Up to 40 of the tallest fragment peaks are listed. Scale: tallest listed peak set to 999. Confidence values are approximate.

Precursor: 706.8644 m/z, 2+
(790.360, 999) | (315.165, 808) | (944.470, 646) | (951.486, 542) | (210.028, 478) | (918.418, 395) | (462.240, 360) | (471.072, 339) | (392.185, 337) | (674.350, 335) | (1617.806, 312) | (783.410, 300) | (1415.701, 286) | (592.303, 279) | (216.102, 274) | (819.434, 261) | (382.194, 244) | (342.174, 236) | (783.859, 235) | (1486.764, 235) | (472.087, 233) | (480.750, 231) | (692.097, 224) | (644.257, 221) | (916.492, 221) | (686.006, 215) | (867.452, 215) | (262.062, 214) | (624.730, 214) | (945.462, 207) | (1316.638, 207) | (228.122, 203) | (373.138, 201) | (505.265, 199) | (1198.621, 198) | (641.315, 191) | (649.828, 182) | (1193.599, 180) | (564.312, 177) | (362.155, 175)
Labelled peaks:
951.486 y8
216.102 b2
315.165 b3
462.240 b4
Sequences that fit:
  SQVFPSSLFLC[+57.0215]K, probability 0.90
Modified residues: carbamidomethylation on C11; Mass error: -1.9 ppm; Intensity explained: 17%; Backbone bonds with an ion: 3 of 11; Source protein: Membrane-anchored lipid-binding protein LAM1 (LAM1, P38851); Protein positions: 798-809; Taxon: Saccharomyces cerevisiae; Observed mass: 1411.714 Da; Residues the ladder does not order: S1-Q2, P5-K12

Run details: Sampled organism(s): Saccharomyces cerevisiae. Recorded for this sample: material: mitochondria. The proteins underwent trypsin digestion. Acquired on impact II. Charge deconvolution was applied to those fragments whose charge was readable.